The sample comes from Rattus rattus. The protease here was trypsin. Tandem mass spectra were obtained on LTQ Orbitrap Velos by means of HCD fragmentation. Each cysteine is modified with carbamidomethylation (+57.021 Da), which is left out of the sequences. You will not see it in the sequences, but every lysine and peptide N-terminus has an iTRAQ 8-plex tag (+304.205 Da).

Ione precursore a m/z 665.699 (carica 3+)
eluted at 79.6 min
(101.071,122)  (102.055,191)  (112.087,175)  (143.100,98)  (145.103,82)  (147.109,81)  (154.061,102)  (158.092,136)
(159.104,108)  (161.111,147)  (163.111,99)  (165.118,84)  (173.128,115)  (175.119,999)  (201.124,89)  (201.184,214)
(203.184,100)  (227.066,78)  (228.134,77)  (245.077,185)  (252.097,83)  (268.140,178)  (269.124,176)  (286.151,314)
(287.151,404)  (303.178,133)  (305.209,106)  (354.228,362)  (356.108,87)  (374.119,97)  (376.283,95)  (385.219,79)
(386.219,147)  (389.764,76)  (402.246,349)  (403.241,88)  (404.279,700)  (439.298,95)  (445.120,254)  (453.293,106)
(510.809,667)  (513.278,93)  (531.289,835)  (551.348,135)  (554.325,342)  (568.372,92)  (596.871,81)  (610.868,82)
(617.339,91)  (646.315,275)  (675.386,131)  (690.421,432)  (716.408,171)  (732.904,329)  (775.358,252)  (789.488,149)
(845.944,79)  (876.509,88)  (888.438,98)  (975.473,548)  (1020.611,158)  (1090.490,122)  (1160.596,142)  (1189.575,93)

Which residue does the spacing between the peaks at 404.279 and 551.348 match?
gap=147.069; residue=phenylalanine (F); residue mass=147.068

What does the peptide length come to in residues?
It contains 14 residues.

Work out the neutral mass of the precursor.
Neutral mass = 3 × (m/z − 1.00728) = 1994.075 Da.

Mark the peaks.
y1 +R = 175.119 | y2 +Q = 303.178 | y3 +V = 402.246 | y4 +E = 531.289 | y5 +D = 646.315 | y6 +E = 775.358 | y7 +I = 888.438 | y8 +S = 975.473 | y9 +D = 1090.490 | y10 +V = 1189.575 | b1 +V = 404.279 | b2 +F = 551.348 | b3^2+ +R = 354.228 | b5^2+ +VV = 453.293 | b6 +D = 1020.611 | b6^2+ = 510.809 | b7^2+ +S = 554.325 | b8^2+ +I = 610.868 | b9^2+ +E = 675.386 | b10^2+ +D = 732.904 | y1-17 = 158.092 | y2-17 = 286.151 | y3-17 = 385.219 | y4-18 = 513.278 | b3-17 = 690.421 | b4-17 = 789.488 | a1 = 376.283 | int. SI-28 = 173.128 | int. SI = 201.124 | int. ED-18 = 227.066 | int. VQ = 228.134 | int. ED = 245.077 | int. EDE-18 = 356.108 | int. EDE = 374.119 | int. FRV = 403.241 | immonium Q = 101.071 | immonium E = 102.055 | immonium R-17 = 112.087 | tag ion = 305.209

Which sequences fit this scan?
VFRVVDSIEDEVQR, 0.99